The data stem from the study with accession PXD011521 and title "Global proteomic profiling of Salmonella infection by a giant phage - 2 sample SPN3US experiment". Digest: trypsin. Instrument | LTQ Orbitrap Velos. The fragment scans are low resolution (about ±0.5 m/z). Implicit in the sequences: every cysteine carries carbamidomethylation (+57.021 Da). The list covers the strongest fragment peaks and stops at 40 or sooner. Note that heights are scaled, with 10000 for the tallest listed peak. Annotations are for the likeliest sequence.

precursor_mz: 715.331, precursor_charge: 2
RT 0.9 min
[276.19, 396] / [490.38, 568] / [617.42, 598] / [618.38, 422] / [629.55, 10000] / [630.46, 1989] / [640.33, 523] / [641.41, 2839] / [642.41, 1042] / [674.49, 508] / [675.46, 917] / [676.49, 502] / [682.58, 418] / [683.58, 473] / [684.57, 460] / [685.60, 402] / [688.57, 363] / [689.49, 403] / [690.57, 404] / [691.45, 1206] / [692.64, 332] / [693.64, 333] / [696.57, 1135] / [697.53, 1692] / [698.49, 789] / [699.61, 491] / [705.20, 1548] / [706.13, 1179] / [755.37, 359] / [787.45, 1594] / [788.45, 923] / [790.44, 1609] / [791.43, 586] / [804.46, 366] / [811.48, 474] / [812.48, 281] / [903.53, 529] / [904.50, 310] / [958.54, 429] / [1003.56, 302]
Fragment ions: y2 = 276.19; y4 = 490.38; y5 = 618.38; y6 = 675.46; y7 = 790.44; y8 = 903.53; b5 = 640.33; b6 = 755.37; y6 isotope = 676.49; y7 isotope = 791.43; y8 isotope = 904.50
Call: FTDM[+31.9898]IDGQTITR, 0.85
Formula: C59H96N16O23S
Monoisotopic mass: 1428.6555 Da
Share of listed intensity explained: 17%
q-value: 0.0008
Order taken from the database: F1-M4, T9-I10, T11-R12